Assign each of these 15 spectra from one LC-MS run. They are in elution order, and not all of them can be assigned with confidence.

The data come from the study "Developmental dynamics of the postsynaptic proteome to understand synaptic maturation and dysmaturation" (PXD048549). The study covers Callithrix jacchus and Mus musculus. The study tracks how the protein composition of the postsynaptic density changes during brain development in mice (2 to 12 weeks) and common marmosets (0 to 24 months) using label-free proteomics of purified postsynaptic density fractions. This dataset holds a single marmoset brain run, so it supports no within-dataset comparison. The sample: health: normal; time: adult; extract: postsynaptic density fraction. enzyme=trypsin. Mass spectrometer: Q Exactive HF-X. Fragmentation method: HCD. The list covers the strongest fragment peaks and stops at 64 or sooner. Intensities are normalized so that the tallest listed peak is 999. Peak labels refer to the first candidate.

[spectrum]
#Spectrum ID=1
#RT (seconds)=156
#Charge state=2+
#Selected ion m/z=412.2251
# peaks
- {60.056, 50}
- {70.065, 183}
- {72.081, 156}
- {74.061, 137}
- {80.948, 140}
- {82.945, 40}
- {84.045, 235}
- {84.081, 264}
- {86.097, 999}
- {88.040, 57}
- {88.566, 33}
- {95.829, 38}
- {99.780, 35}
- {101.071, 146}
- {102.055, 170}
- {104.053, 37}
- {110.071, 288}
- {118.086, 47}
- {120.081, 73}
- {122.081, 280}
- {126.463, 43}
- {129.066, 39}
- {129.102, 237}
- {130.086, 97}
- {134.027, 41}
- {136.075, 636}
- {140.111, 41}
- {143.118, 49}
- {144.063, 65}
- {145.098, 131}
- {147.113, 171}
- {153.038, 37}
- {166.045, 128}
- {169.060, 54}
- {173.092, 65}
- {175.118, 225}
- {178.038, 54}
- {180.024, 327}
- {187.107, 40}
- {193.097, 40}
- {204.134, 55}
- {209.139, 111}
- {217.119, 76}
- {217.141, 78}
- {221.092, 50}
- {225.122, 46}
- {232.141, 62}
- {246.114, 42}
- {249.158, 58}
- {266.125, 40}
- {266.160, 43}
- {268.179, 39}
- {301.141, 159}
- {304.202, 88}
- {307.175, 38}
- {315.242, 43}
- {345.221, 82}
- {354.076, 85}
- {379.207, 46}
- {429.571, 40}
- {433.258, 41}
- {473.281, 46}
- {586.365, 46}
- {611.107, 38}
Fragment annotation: no assignments
Peptide candidates: none found

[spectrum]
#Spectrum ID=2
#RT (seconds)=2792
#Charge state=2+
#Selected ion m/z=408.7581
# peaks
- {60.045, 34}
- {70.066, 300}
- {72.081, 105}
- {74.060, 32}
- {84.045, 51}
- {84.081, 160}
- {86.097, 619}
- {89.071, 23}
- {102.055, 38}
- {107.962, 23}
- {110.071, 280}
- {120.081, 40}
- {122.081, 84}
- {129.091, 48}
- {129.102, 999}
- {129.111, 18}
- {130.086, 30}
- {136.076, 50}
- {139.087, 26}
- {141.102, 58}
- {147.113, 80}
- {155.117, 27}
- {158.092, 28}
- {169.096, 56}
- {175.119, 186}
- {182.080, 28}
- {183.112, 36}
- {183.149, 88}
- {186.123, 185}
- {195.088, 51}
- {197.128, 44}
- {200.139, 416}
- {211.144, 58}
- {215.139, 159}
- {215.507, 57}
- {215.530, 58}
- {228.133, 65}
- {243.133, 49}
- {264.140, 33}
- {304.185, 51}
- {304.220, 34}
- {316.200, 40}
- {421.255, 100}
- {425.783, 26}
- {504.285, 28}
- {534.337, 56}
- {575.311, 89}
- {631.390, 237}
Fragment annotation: no assignments
Peptide candidates: not identified

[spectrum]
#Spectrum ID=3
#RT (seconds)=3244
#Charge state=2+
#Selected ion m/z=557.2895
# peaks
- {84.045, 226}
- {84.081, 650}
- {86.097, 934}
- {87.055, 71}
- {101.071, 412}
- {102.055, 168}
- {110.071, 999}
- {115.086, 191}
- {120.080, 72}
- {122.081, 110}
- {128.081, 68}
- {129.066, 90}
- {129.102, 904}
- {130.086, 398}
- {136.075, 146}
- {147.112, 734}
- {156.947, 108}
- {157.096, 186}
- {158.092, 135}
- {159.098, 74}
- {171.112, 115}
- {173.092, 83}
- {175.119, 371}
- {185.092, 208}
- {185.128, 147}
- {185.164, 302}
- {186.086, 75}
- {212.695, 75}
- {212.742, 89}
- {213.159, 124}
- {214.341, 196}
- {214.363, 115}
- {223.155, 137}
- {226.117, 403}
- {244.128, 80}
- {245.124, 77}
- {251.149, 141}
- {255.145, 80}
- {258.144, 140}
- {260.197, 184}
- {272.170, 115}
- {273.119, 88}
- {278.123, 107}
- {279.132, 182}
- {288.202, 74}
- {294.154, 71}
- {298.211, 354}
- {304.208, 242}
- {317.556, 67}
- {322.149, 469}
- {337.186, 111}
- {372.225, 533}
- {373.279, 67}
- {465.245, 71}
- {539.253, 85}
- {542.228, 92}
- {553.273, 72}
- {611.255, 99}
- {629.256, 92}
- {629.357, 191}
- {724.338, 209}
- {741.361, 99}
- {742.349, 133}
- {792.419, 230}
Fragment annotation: no assignments
Peptide candidates: not identified

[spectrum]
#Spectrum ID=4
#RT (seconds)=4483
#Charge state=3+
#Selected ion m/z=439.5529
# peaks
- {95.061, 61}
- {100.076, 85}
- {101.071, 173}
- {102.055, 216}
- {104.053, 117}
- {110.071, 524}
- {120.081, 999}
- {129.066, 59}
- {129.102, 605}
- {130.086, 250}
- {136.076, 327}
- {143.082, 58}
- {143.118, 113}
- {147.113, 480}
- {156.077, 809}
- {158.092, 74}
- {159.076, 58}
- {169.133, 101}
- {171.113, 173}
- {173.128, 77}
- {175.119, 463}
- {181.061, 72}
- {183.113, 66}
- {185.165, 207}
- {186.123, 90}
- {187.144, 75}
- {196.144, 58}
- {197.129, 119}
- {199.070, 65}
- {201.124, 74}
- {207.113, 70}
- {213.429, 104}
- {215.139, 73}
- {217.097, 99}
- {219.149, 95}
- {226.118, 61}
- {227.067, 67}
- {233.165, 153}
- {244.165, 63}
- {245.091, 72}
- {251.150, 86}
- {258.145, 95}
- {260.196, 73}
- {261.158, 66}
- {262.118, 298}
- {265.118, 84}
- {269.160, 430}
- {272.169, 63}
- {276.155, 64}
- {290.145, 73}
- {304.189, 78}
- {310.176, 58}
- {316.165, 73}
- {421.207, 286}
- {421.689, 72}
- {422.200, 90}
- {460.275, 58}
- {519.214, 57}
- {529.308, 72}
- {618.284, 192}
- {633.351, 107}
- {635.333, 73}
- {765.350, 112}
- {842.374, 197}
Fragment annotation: no assignments
Peptide candidates: unassigned

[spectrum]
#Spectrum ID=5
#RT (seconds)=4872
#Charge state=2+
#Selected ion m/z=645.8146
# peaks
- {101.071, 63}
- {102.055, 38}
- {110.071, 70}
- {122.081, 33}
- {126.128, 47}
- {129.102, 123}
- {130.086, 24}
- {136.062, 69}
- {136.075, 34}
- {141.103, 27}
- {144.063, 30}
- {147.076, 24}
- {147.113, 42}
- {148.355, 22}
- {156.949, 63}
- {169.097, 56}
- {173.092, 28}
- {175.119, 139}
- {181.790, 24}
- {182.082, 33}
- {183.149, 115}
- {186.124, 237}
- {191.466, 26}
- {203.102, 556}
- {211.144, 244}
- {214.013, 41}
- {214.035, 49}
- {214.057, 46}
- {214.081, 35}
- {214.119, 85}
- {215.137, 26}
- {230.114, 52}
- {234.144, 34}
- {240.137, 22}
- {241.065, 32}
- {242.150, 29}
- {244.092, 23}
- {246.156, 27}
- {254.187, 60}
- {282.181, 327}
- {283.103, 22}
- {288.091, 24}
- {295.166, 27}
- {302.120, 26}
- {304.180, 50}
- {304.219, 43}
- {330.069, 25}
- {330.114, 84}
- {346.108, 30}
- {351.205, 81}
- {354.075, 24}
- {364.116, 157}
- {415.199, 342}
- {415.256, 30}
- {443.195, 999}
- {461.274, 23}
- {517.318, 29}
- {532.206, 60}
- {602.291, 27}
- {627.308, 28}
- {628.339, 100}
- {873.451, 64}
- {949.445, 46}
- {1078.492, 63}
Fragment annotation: no assignments
Peptide candidates: unidentified

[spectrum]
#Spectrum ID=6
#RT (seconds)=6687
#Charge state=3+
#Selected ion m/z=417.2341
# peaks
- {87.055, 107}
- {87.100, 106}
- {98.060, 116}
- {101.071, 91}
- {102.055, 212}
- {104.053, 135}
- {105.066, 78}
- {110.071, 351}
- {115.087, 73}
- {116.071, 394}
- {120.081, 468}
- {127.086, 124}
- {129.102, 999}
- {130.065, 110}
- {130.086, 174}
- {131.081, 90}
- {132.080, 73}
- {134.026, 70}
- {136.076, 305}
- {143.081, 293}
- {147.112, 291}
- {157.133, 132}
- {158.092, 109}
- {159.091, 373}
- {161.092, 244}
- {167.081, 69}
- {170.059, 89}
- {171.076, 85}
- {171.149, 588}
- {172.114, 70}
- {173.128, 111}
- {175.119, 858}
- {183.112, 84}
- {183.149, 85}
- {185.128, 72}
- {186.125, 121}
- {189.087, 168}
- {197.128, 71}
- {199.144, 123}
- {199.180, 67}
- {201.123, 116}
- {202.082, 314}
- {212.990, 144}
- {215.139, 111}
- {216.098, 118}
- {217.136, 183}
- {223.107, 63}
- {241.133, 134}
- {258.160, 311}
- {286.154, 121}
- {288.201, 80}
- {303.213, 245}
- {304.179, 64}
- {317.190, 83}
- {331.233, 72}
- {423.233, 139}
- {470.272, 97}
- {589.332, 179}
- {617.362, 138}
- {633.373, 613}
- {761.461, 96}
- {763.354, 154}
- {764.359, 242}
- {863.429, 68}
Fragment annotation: no assignments
Peptide candidates: unassigned

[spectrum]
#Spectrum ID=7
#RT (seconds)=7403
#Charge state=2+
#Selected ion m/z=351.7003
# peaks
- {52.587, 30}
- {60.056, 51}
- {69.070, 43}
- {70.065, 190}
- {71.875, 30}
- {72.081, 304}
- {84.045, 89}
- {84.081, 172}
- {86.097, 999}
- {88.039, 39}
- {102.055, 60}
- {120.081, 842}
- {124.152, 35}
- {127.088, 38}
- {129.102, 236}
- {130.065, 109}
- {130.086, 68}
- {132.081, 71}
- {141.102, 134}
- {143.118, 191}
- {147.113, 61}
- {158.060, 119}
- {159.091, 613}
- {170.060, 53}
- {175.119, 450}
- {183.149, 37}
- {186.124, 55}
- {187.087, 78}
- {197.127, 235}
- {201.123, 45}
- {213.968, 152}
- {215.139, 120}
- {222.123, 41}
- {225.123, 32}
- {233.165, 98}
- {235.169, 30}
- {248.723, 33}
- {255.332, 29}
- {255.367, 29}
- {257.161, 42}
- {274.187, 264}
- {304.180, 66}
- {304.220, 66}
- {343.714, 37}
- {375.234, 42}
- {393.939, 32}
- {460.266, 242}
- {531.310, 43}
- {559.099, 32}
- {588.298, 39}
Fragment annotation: no assignments
Peptide candidates: unknown

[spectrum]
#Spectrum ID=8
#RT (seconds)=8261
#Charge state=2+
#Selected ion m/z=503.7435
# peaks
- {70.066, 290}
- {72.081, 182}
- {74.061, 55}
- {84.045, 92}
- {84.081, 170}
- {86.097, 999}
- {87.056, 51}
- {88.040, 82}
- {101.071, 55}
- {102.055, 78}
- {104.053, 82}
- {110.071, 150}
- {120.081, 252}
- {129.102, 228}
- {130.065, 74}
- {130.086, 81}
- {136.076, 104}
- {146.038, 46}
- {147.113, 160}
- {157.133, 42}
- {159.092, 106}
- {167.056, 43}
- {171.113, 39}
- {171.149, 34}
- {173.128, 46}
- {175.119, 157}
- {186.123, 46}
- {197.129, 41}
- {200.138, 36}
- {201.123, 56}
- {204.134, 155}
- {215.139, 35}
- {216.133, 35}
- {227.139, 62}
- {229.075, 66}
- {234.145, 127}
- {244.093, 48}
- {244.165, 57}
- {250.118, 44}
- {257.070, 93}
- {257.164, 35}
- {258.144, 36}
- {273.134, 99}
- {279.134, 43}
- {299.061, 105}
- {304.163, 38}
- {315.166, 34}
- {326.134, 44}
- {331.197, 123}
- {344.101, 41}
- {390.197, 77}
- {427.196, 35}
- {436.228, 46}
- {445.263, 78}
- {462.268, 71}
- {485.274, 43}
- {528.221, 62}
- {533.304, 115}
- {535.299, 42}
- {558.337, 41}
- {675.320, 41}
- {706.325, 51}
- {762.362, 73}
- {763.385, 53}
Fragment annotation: 175.12 y1; 436.23 y3; 535.30 y4; 763.39 y6; 244.09 b2; 102.06 a1; 70.07 imm. P; 72.08 imm. V; 84.05 imm. E-H2O; 87.06 imm. N; 104.05 imm. M; 120.08 imm. F
Peptide candidates: {"ENPMVFNR": "low", "ENKSSEQGK": "very low"}
The evidence is split between these peptides.

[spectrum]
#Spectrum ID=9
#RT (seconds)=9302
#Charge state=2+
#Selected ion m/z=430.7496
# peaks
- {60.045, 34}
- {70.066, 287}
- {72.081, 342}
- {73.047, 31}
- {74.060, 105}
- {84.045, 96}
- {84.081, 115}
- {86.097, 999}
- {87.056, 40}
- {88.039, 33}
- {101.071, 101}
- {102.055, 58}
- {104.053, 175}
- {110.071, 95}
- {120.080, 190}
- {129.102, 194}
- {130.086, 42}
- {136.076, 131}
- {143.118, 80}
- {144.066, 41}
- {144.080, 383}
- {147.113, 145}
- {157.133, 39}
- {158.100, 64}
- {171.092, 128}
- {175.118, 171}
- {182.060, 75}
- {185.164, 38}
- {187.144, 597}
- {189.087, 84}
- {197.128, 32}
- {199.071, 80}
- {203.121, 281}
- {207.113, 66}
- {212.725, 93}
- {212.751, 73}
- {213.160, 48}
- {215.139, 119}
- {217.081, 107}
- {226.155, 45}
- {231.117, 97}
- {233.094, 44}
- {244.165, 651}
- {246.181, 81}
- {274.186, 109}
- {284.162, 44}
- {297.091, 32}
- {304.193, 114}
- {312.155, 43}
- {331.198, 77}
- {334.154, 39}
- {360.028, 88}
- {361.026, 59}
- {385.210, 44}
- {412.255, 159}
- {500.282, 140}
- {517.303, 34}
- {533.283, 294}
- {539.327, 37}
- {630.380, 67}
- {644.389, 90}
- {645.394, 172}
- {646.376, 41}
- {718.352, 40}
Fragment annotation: 147.11 y1; 246.18 y2; 517.30 y5; 630.38 y6; 231.12 b2; 500.28 b5; 129.10 y1-H2O; 130.09 y1-NH3; 203.12 a2; 385.21 internal LVGD; 72.08 imm. V; 84.08 imm. K-NH3; 86.10 imm. L/I; 88.04 imm. D; 104.05 imm. M
Peptide candidates: {"MVLVGDVK": "low"}

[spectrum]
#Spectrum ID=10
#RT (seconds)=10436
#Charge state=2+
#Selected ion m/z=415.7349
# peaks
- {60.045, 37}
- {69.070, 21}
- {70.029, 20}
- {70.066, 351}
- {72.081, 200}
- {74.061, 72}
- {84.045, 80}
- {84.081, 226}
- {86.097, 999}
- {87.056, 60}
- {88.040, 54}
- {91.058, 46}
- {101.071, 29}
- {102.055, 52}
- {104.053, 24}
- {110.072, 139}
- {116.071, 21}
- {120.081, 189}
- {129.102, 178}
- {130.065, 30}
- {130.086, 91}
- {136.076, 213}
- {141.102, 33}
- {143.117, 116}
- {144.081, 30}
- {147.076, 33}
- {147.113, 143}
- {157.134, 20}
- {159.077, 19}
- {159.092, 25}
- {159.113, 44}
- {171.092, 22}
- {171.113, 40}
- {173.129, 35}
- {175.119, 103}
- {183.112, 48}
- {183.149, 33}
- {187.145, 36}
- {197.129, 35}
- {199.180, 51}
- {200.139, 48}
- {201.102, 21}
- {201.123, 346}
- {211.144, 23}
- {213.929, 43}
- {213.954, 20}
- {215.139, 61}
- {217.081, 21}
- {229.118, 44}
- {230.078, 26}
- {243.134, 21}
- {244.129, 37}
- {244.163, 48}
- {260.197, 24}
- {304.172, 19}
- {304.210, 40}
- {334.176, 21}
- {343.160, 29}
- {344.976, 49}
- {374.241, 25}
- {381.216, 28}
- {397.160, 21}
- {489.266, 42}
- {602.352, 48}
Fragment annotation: 147.11 y1; 260.20 y2; 374.24 y3; 489.27 y4; 602.35 y5; 229.12 b2; 129.10 y1-H2O; 130.09 y1-NH3; 88.04 a1; 201.12 a2; 343.16 internal IDN; 84.08 imm. K-NH3; 86.10 imm. L/I; 87.06 imm. N
Peptide candidates: {"DLIDNLK": "moderate"}

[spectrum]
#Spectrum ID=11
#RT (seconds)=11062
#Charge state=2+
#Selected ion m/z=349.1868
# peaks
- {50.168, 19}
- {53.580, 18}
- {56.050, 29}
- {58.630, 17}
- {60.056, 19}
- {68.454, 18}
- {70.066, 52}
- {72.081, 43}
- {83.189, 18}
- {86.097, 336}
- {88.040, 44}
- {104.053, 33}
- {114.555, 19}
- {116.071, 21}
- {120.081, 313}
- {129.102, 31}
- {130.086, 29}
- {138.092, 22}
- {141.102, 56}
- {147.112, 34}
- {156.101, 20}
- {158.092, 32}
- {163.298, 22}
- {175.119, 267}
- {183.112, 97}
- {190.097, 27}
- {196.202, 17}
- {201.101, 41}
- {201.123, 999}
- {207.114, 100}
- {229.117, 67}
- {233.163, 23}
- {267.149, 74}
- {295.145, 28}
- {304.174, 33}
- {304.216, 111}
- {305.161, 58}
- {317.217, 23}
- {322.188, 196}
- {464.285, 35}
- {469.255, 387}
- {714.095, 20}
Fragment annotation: no assignments
Peptide candidates: unknown

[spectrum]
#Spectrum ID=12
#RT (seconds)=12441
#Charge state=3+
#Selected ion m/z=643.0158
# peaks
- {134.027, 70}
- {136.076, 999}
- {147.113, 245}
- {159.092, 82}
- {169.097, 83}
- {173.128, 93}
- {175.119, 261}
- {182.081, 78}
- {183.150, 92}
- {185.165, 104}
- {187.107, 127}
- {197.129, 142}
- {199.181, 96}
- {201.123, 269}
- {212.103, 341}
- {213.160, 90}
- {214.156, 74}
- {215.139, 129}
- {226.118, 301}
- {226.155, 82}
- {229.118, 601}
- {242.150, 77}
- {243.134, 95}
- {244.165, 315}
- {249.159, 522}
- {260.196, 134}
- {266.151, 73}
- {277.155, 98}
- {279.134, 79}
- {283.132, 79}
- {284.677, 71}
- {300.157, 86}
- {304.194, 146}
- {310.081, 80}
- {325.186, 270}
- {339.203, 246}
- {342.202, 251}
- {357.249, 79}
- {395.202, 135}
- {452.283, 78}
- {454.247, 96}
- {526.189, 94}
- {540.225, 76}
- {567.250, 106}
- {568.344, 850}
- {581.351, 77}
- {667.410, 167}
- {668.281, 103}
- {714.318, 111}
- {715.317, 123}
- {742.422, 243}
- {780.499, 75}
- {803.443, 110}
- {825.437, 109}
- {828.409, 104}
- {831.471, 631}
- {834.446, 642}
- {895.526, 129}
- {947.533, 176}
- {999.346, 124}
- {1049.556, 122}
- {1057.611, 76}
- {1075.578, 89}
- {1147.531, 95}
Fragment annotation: no assignments
Peptide candidates: not identified

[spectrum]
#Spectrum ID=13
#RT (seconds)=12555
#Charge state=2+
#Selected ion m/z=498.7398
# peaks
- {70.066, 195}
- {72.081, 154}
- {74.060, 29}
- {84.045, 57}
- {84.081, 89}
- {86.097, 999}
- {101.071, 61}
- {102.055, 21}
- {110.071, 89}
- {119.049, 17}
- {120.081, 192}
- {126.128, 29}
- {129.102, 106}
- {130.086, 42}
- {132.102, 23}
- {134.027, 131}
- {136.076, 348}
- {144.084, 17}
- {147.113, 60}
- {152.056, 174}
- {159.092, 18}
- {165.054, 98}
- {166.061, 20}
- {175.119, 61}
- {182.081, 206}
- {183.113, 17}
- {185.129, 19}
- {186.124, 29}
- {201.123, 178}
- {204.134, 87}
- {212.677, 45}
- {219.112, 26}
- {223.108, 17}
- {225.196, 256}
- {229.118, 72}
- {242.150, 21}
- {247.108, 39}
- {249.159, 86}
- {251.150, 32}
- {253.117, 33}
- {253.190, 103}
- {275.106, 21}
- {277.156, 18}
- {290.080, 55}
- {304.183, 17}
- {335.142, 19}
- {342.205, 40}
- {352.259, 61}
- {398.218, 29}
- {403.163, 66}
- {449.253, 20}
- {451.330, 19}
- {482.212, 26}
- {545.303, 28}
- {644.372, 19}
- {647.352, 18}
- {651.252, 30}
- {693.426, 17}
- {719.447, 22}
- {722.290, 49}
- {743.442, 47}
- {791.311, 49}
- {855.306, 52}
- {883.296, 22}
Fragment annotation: no assignments
Peptide candidates: no reliable match

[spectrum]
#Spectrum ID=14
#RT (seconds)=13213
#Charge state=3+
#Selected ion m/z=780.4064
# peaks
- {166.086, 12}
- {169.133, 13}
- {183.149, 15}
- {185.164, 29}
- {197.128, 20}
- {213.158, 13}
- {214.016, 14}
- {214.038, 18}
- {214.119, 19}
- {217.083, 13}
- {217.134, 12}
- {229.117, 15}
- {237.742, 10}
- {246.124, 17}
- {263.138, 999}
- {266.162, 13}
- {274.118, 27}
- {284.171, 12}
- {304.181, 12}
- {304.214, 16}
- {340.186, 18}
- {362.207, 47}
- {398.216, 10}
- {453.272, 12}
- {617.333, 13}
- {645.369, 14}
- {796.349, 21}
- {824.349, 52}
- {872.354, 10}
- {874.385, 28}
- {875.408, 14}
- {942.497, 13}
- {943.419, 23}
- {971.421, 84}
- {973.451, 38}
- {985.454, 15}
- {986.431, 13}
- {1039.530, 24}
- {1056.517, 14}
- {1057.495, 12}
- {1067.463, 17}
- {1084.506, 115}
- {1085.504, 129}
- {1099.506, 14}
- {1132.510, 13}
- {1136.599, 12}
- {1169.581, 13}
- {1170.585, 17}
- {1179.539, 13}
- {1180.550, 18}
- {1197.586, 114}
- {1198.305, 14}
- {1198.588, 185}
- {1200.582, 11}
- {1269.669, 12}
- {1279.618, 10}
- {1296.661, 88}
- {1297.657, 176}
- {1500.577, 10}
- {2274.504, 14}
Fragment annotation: no assignments
Peptide candidates: none found

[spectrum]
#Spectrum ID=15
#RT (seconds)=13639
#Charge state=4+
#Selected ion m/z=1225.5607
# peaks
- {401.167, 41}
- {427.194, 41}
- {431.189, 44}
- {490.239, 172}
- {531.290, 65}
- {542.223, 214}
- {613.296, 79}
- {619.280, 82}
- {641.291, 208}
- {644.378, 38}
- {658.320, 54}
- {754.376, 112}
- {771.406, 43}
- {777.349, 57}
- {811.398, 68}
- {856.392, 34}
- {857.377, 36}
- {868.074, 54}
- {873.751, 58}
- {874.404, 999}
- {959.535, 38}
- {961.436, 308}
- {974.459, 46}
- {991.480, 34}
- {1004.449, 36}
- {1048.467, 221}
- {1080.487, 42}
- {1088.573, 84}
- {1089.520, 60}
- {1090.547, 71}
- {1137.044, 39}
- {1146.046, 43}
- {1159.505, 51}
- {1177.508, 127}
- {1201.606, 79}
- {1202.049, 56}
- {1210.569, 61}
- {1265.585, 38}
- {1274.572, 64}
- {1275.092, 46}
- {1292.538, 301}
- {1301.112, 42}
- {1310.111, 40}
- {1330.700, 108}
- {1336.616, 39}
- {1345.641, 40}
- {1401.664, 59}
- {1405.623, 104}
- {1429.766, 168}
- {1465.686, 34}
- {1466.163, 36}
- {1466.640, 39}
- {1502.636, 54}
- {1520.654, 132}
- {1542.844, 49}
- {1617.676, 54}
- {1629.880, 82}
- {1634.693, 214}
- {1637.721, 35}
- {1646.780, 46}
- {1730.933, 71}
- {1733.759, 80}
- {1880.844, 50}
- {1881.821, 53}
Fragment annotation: no assignments
Peptide candidates: unknown